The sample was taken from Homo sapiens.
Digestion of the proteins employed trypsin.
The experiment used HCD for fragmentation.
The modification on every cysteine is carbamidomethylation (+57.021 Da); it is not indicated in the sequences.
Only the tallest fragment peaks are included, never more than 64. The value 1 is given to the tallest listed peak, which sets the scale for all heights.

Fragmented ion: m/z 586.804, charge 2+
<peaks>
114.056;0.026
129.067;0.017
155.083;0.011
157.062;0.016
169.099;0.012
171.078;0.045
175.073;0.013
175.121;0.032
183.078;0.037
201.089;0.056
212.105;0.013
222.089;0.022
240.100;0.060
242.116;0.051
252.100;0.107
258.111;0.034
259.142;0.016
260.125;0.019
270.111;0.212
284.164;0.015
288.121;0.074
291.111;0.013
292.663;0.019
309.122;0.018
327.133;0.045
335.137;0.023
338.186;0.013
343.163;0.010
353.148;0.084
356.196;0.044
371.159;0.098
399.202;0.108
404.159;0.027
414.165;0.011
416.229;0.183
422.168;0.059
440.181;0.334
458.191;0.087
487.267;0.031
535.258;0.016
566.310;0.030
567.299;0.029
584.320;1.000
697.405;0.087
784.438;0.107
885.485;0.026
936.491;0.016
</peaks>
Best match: [Acetyl]-ASSTSLPAPGSR [near certain]
Modifications: acetylation on the N-terminus
Formula: C48H81N15O19
Theoretical neutral mass: 1171.5833 Da
Explained intensity: 69%
Bonds covered: 9 of 11
Observed mass: 1171.593 Da
Identified fragments:
<peaks>
114.056;0.026 <b1>
129.067;0.017 <?>
155.083;0.011 <int. PG>
157.062;0.016 <int. SS-H2O>
169.099;0.012 <int. PA>
171.078;0.045 <?>
175.073;0.013 <int. SS>
175.121;0.032 <y1>
183.078;0.037 <b2-H2O>
201.089;0.056 <b2>
212.105;0.013 <?>
222.089;0.022 <?>
240.100;0.060 <?>
242.116;0.051 <int. PGS>
252.100;0.107 <?>
258.111;0.034 <?>
259.142;0.016 <?>
260.125;0.019 <a3>
270.111;0.212 <b3-H2O>
284.164;0.015 <?>
288.121;0.074 <b3>
291.111;0.013 <?>
292.663;0.019 <y6^2+>
309.122;0.018 <?>
327.133;0.045 <?>
335.137;0.023 <?>
338.186;0.013 <?>
343.163;0.010 <?>
353.148;0.084 <?>
356.196;0.044 <?>
371.159;0.098 <b4-H2O>
399.202;0.108 <y4-NH3>
404.159;0.027 <?>
414.165;0.011 <?>
416.229;0.183 <y4>
422.168;0.059 <?>
440.181;0.334 <?>
458.191;0.087 <b5-H2O>
487.267;0.031 <y5>
535.258;0.016 <?>
566.310;0.030 <y6-H2O>
567.299;0.029 <y6-NH3>
584.320;1.000 <y6>
697.405;0.087 <y7>
784.438;0.107 <y8>
885.485;0.026 <y9>
936.491;0.016 <?>
</peaks>